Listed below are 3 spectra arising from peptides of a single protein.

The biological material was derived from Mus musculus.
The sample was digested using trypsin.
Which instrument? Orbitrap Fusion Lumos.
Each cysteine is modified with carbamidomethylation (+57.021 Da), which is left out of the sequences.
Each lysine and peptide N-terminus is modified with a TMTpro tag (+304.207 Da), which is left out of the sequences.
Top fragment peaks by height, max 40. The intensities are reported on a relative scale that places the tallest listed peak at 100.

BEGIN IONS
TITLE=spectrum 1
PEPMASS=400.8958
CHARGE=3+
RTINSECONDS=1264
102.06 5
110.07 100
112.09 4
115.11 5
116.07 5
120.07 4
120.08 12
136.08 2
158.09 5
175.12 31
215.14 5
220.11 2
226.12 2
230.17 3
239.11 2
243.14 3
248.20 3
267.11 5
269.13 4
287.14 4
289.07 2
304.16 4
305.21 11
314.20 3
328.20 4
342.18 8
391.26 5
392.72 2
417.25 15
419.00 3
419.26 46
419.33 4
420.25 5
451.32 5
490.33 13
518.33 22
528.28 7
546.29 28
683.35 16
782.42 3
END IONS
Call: NVHELER - 99%
Fragment ions: immonium E 102.06, immonium H 110.07, immonium R-NH3 112.09, y1-NH3 158.09, y1 175.12, int. EL-CO 215.14, int. HE-CO 239.11, int. EL 243.14, int. HE 267.11, y2-NH3 287.14, y2 304.16, whole tag 305.21, b3(2+) 328.20, y5(2+) 342.18, a1 391.26, b4(2+) 392.72, y3 417.25, b1 419.26, a2 490.33, b2 518.33, y4-H2O 528.28, y4 546.29, y5 683.35, y6 782.42

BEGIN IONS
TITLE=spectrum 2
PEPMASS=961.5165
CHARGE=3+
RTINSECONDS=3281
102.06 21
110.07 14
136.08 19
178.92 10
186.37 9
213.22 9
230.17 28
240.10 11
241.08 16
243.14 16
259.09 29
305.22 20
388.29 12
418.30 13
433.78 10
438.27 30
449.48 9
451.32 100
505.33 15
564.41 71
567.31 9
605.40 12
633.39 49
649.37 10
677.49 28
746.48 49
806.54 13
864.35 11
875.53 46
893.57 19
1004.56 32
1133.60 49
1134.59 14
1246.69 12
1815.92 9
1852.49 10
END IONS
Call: LSQLEEELEEEQNNSELLK - 99%
Fragment ions: immonium E 102.06, int. EE-H2O 241.08, int. LE 243.14, int. EE 259.09, whole tag 305.22, b1 418.30, y1 451.32, b2 505.33, y2 564.41, a3 605.40, b3 633.39, y3 677.49, b4 746.48, y4 806.54, b5 875.53, y5 893.57, b6 1004.56, b7 1133.60, b8 1246.69

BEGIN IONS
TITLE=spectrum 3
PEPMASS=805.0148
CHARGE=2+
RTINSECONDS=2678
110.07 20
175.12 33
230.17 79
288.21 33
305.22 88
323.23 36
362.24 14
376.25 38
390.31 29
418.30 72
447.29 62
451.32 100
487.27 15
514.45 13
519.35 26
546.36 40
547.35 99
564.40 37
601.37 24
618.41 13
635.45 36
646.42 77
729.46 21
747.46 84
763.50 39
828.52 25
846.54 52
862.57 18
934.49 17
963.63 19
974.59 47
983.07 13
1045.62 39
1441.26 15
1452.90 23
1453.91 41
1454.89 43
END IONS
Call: LEVTVQALK - 99%
Fragment ions: whole tag 305.22, a1 390.31, b1 418.30, y1 451.32, a2 519.35, b2 547.35, y2 564.40, a3 618.41, y3 635.45, b3 646.42, b4-H2O 729.46, b4 747.46, y4 763.50, b5-H2O 828.52, b5 846.54, y5 862.57, y6 963.63, b6 974.59, b7 1045.62

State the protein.
Myosin-14 (Myh14, Q6URW6).